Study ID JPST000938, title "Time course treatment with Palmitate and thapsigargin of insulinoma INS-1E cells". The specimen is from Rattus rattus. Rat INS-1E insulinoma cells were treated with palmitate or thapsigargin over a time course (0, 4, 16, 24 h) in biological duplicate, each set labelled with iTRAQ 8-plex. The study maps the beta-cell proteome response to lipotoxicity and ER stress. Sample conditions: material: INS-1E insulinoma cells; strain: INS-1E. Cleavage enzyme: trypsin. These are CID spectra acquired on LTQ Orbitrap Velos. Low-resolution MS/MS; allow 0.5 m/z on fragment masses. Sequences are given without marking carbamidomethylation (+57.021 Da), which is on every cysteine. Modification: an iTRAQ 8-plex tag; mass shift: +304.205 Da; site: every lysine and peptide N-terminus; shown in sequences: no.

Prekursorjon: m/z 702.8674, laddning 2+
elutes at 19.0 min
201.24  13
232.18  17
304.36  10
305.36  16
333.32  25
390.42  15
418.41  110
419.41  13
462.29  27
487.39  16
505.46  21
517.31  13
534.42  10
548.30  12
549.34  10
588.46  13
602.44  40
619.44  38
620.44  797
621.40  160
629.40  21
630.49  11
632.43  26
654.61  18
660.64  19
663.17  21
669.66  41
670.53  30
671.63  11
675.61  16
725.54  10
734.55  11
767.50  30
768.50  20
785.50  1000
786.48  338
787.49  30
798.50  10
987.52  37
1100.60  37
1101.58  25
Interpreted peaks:
y3 333.32
a1 390.42
b1 418.41
b1+i 419.41
y4 462.29
b2 505.46
b3-H2O 602.44
b3 620.44
b3+i 621.40
y7-H2O 767.50
y7 785.50
y7+i 786.48
y9 987.52
Candidate: LSDPPEETGR (99%)
Precursor error: +0.2 ppm
Intensity explained: 83%
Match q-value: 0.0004
Source protein: COX assembly mitochondrial protein (Cmc2, A0A8I6A307)
Protein positions: 178-187
Observed mass: 1403.720 Da
Residues whose order the peaks leave open: P4-E6, T8-R10